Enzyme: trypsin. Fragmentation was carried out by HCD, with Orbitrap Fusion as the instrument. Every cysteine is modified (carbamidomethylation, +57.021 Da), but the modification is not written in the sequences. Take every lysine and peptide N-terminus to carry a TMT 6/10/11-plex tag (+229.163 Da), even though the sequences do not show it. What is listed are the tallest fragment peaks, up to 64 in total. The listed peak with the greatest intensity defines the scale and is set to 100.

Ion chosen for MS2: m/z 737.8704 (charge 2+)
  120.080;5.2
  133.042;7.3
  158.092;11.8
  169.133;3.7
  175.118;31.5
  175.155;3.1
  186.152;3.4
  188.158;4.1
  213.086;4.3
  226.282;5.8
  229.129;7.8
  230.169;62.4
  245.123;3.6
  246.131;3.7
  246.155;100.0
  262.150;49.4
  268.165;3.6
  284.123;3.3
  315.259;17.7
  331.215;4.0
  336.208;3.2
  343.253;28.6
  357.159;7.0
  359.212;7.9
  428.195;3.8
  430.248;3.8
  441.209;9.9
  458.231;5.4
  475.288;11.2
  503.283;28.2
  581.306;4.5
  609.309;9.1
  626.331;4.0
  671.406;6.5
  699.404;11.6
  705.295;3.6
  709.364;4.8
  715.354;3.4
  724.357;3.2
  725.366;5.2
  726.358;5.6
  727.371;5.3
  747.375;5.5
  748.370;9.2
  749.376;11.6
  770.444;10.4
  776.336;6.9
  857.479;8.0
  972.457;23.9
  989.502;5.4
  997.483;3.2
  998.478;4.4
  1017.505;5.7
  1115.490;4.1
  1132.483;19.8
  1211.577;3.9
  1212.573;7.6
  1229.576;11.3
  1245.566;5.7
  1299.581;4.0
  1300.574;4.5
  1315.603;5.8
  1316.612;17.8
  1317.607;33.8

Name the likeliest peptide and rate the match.
- LCPVASCPDAR | 99%

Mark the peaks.
175.118 is y1, 246.155 is y2, 458.231 is y4, 705.295 is y6, 776.336 is y7, 972.457 is y9, 1132.483 is y10, 343.253 is b1, 503.283 is b2, 699.404 is b4, 770.444 is b5, 857.479 is b6, 1017.505 is b7, 1229.576 is b9, 158.092 is y1-NH3, 229.129 is y2-NH3, 441.209 is y4-NH3, 1211.577 is b9-H2O, 315.259 is a1, 475.288 is a2, 671.406 is a4, 989.502 is a7, 213.086 is internal PD, 268.165 is internal PVA, 284.123 is internal PDA, 357.159 is internal CPV, 428.195 is internal CPVA, 133.042 is imm(C(cam)), 230.169 is tag ion